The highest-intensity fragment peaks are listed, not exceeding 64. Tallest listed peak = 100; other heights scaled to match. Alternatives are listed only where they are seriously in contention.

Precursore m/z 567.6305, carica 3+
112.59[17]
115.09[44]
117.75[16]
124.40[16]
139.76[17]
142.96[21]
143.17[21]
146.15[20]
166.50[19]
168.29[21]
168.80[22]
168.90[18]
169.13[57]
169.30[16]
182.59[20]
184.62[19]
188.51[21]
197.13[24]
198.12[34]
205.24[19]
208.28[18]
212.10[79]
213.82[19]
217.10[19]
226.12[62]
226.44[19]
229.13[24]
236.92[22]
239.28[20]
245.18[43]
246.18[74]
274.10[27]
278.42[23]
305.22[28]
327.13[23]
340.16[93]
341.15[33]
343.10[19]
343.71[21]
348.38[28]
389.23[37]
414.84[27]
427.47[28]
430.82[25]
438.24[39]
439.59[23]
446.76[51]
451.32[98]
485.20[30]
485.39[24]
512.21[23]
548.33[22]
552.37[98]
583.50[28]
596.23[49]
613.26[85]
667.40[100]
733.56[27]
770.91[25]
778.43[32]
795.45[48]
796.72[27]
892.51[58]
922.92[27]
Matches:
* TGDPNQPVPQDTK(tmtpro) | very high, 99%
Calculated mass: 1699.8702 Da
Matched intensity: 42%
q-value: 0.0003
Observed mass: 1699.870 Da
Assignments: b3 at 274.10; intact tag at 305.22; DPN internal at 327.13; PNQ internal at 340.16; PQD internal at 341.15; y4-H2O++ at 389.23; y5-NH3++ at 438.24; y5++ at 446.76; y1 at 451.32; b5 at 485.20; y2 at 552.37; b6-NH3 at 596.23; b6 at 613.26; y3 at 667.40; y4-NH3 at 778.43; y4 at 795.45; y5 at 892.51

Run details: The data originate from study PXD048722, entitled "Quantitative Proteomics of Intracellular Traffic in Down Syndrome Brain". The sample material stems from Mus musculus. Experimental condition: strain: Ts65Dn x B6C3F1 offspring; material: cerebral cortex synaptic fraction; extract: Triton-insoluble synaptic fraction. Digestion protease: trypsin. The spectra were recorded on Orbitrap Fusion.